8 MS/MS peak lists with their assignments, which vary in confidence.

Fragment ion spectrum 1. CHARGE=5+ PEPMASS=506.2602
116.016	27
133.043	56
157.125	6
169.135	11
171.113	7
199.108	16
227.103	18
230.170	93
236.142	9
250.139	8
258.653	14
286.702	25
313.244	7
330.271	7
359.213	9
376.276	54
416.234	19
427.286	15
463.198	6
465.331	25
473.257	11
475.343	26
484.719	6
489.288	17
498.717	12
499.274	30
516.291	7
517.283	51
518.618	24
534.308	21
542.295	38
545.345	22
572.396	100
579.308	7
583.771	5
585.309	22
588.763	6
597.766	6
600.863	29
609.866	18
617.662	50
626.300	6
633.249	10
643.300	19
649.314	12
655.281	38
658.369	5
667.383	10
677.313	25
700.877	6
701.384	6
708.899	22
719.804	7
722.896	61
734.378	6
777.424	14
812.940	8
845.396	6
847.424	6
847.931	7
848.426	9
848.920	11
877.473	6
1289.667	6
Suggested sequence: [TMT6plex]-EGTC[Carbamidomethyl]PEAPTDEC[Carbamidomethyl]K[TMT6plex]PVK[TMT6plex], carrying a sodium ion in place of a proton (+21.982 Da) at an undetermined site
Match confidence: 90%
Could also be: nothing close
Assignments:
133.043 → imm C(cam)
171.113 → int(PT-CO)
199.108 → int(PT)
227.103 → int(PE)
230.170 → intact tag
286.702 → y3 2+
359.213 → b1
376.276 → y1
416.234 → b2
465.331 → y4 2+
475.343 → y2
489.288 → a3
499.274 → b3-H2O
517.283 → b3
518.618 → y9 3+
542.295 → y10 3+
545.345 → y5 2+
572.396 → y3
585.309 → y11 3+
600.863 → y6-H2O 2+
609.866 → y6 2+
617.662 → y12 3+
633.249 → int(PEAPTD[Cation:Na])
649.314 → a4
677.313 → b4
777.424 → y9 2+
812.940 → y10 2+

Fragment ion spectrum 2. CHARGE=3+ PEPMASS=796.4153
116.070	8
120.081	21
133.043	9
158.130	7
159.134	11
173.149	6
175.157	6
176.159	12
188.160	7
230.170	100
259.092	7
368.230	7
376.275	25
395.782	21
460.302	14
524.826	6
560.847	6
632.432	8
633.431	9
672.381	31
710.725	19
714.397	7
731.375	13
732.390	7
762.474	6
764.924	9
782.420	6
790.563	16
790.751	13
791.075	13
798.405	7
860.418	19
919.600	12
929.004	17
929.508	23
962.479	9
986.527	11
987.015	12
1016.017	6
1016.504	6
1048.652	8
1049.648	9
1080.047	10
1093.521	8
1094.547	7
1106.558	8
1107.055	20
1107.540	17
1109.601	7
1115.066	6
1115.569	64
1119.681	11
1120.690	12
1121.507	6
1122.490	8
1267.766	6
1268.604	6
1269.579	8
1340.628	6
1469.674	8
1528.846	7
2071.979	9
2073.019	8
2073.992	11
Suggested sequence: [TMT6plex]-ADDK[Lactyl]ETC[Carbamidomethyl]FAEEGK[TMT6plex]K[TMT6plex]
Match confidence: 75%
Could also be: nothing close
Assignments:
120.081 → imm F
133.043 → imm C(cam)
230.170 → intact tag
376.275 → y1
395.782 → y3 2+
460.302 → y4 2+
524.826 → y5 2+
731.375 → b4
790.563 → y3
790.751 → parent-NH3 3+
860.418 → b5
919.600 → y4
929.004 → y11 2+
929.508 → y11 2+ M+1
986.527 → y12 2+
1048.652 → y5
1049.648 → y5 M+1
1119.681 → y6
1120.690 → y6 M+1
1121.507 → b7

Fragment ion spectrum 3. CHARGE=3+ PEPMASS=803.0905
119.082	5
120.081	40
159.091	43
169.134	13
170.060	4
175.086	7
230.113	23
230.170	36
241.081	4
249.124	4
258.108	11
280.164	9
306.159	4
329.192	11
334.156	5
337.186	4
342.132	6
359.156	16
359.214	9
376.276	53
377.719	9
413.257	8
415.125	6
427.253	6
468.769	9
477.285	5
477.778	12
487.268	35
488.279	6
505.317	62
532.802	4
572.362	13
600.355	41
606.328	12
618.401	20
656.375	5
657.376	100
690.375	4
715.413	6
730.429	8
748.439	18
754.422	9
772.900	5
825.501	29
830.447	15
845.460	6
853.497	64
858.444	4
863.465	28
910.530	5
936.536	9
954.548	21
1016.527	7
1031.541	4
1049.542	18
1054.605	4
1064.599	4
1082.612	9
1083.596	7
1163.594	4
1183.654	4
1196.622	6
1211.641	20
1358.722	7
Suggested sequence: no confident match

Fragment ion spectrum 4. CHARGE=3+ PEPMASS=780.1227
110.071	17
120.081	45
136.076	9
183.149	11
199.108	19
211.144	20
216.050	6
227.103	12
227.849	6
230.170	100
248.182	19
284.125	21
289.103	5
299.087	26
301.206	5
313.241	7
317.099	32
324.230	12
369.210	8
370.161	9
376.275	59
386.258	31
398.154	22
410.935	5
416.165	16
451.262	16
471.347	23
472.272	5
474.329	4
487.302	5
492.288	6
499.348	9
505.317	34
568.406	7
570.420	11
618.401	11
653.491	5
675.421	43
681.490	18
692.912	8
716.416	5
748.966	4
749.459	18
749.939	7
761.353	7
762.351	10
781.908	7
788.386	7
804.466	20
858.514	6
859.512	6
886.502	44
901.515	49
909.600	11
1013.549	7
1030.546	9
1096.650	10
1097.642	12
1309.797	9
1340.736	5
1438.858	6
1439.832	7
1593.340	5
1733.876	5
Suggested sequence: [TMT6plex]-DTVIK[Succinyl]PLLVEPEGLEK[TMT6plex]
Match confidence: 90%
Could also be: nothing close
Assignments:
230.170 → intact tag
284.125 → int(PEG)
324.230 → int(PLL)
376.275 → y1
451.262 → y6 2+
487.302 → y2-H2O
492.288 → b6 2+
505.317 → y2
618.401 → y3
675.421 → y4
804.466 → y5
858.514 → a5
859.512 → a5 M+1
886.502 → b5
901.515 → y6
1013.549 → y7-NH3
1030.546 → y7
1096.650 → b7

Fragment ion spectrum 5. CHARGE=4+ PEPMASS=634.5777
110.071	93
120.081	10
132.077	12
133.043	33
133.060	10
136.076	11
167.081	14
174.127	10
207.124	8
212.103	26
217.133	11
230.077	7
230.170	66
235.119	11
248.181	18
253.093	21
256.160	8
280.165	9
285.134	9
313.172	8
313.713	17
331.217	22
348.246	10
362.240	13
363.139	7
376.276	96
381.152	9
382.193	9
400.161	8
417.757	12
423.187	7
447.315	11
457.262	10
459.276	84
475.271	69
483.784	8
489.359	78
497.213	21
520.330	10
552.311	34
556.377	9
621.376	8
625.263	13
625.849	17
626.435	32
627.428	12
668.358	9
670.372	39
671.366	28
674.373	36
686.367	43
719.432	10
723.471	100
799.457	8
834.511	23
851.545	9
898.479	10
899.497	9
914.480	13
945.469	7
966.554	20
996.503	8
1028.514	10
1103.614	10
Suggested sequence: [TMT6plex]-TQP[Oxidation]NLDNC[Carbamidomethyl]PFHDQPHLK[TMT6plex]
Match confidence: 60%
Could also be: nothing close
Assignments:
110.071 → imm H
120.081 → imm F
133.043 → imm C(cam)
207.124 → int(PH-CO)
230.077 → int(DN)
230.170 → intact tag
235.119 → int(PH)
253.093 → int(HD)
285.134 → int(FH)
313.713 → y3 2+
331.217 → b1
362.240 → y4 2+
376.276 → y1
381.152 → int(HDQ)
400.161 → int(FHD)
417.757 → y5-NH3 2+
459.276 → b2
475.271 → y6-NH3 2+
483.784 → y6 2+
489.359 → y2
497.213 → int(PFHD)
552.311 → y7 2+
625.849 → y8 2+
668.358 → b4-H2O
674.373 → y9 2+
686.367 → b4
723.471 → y4
799.457 → b5
834.511 → y5-NH3
914.480 → b6
966.554 → y6
1028.514 → b7
1103.614 → y7

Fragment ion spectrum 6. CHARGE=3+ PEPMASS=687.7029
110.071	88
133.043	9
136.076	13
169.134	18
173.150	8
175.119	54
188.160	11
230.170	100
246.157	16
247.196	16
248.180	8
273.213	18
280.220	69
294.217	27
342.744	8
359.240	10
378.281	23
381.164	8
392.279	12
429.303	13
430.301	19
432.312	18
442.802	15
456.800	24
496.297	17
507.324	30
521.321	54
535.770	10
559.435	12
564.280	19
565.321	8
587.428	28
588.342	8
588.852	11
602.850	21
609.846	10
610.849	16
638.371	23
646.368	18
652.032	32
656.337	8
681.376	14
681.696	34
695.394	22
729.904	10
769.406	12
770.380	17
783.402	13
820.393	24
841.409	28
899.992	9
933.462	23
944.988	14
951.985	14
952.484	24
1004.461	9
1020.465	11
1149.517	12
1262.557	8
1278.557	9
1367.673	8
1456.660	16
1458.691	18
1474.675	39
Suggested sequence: not identified

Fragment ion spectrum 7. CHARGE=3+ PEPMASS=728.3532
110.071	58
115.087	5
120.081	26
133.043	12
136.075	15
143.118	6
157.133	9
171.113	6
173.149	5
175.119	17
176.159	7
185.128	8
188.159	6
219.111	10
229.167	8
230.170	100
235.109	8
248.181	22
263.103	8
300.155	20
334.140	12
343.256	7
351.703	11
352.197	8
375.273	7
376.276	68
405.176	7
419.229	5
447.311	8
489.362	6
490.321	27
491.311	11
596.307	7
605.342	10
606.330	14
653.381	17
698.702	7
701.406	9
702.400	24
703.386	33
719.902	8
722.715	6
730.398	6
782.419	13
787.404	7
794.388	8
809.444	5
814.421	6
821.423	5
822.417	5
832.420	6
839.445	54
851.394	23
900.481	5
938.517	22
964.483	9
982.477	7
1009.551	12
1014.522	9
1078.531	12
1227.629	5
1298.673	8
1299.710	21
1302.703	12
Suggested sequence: [TMT6plex]-LC[Carbamidomethyl]M[Oxidation]GSGLNLC[Carbamidomethyl]EPN[Deamidated]N[Deamidated]K[TMT6plex]
Match confidence: 95%
Could also be: nothing close
Assignments:
133.043 → imm C(cam)
230.170 → intact tag
343.256 → b1
352.197 → y4 2+
376.276 → y1
491.311 → y2
606.330 → y3
703.386 → y4
787.404 → b6-CH4SO
794.388 → b5
814.421 → y5-H2O
832.420 → y5
851.394 → b6
900.481 → b7-CH4SO
964.483 → b7
1078.531 → b8

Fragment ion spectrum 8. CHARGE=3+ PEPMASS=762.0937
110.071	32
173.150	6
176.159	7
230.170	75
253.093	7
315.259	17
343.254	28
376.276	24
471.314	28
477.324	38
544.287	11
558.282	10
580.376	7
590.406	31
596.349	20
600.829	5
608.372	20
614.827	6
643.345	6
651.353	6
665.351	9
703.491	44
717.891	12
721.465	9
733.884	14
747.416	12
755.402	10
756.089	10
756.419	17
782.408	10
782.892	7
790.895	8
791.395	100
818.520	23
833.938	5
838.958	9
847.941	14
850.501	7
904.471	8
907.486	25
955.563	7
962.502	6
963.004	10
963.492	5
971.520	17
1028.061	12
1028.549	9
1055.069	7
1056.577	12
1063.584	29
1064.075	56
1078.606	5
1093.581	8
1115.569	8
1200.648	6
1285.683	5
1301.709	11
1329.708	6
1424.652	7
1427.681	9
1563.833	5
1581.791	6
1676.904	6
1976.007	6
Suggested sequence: [TMT6plex]-LQHLENELTHDIITK[TMT6plex] with a sodium ion in place of a proton (+21.982 Da); the site is not settled
Match confidence: 90%
Could also be: nothing close
Assignments:
110.071 → imm H
230.170 → intact tag
253.093 → int(HD)
315.259 → a1
343.254 → b1
376.276 → y1
471.314 → b2
477.324 → y2
558.282 → b7 2+
580.376 → a3
590.406 → y3
608.372 → b3
614.827 → b8 2+
665.351 → b9 2+
703.491 → y4
717.891 → y10 2+
721.465 → b4
733.884 → b10 2+
756.089 → parent-H2O 3+
756.419 → parent-NH3 3+
782.408 → y11 2+
782.892 → b11-NH3 2+
791.395 → b11 2+
818.520 → y5
838.958 → y12 2+
847.941 → b12 2+
850.501 → b5
904.471 → b13 2+
907.486 → y13 2+
955.563 → y6
962.502 → y14-H2O 2+
963.004 → y14-NH3 2+
971.520 → y14 2+
1115.569 → b7
1301.709 → a9
1329.708 → b9
1563.833 → y11
1581.791 → b11
1676.904 → y12

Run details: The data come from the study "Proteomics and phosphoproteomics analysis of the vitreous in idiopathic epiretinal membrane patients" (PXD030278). The sample was taken from Homo sapiens. The study characterizes the vitreous proteome and phosphoproteome of patients with idiopathic epiretinal membrane, compared with patients with idiopathic macular hole as controls, to find fibrosis-related biomarkers and therapeutic targets. Samples were TMT-labelled and pooled, with parallel reaction monitoring used for verification. Vitreous lysed with protease and phosphatase inhibitors, acetone-precipitated, trypsin-digested, TMT-labelled, high-pH RP fractionated into 9 fractions, IMAC phosphopeptide enrichment; nanoLC-MS/MS on Orbitrap Exploris 480 with FAIMS, DDA HCD. Sample details: material: vitreous humor. The protein sample was treated with trypsin for digestion. Acquisition details: instrument Orbitrap Exploris 480, fragmentation HCD.